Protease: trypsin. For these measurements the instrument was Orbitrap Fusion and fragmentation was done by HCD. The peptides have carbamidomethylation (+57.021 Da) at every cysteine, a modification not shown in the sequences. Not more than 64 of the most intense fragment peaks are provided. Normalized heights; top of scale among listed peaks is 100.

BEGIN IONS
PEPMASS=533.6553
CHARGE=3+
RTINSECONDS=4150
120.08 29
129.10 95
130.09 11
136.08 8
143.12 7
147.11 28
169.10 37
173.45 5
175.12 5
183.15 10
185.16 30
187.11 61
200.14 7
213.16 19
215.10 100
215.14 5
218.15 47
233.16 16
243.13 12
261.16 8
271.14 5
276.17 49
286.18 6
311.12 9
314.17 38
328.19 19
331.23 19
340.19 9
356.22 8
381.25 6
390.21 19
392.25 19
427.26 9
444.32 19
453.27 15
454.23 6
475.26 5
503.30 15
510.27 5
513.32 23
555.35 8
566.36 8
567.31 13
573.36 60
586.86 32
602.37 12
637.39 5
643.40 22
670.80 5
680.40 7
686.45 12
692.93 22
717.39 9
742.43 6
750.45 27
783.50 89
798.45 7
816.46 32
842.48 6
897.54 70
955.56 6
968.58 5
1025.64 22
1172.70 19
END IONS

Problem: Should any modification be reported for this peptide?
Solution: Nope.

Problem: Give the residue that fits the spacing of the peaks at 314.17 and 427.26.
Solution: Taking the difference yields 113.09, in agreement with leucine or isoleucine (L/I), residue mass 113.08.

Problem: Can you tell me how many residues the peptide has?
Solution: It contains 14 residues.

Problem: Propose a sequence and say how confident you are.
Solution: VDVIFKNPIELIAK [firm]

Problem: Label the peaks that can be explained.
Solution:
120.08 → immonium F
129.10 → y1-18
130.09 → y1-17
147.11 → y1
185.16 → VI-28 internal
187.11 → a2
200.14 → y2-18
213.16 → VI internal
215.10 → b2
215.14 → IE-28 internal
218.15 → y2
233.16 → IF-28 internal
243.13 → IE internal
261.16 → IF internal
276.17 → FK internal
286.18 → a3
314.17 → b3
328.19 → DVI internal
331.23 → y3
340.19 → PIE internal
356.22 → IEL internal
390.21 → FKN internal
392.25 → y7(2+)
427.26 → b4
444.32 → y4
453.27 → PIEL internal
454.23 → NPIE internal
475.26 → DVIF internal
503.30 → IFKN internal
513.32 → y9(2+)
555.35 → y5-18
566.36 → PIELI internal
573.36 → y5
586.86 → y10(2+)
637.39 → PIELIA internal
643.40 → y11(2+)
686.45 → y6
692.93 → y12(2+)
750.45 → y13(2+)
783.50 → y7
798.45 → b7-18
816.46 → b7
897.54 → y8
1025.64 → y9
1172.70 → y10